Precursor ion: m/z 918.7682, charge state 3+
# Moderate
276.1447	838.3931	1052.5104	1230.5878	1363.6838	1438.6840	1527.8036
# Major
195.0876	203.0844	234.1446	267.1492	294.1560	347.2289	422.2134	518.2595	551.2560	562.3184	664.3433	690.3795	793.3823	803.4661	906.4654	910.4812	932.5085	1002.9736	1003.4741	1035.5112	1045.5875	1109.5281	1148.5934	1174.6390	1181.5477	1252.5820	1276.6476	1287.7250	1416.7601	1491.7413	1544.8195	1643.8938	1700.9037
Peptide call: FFNQNVSLEGRVGFGDDYNTYGVR, probability 60%
Ion assignments:
ion	m/z
a2	267.1492
y15^2	838.3931
y18^2	1002.9736
y18^2 M+1	1003.4741
y19^2	1052.5104
y20^2	1109.5281
y22^2	1230.5878

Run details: The proteins had been digested by trypsin. The experiment used Orbitrap Exploris 240 as its mass spectrometer.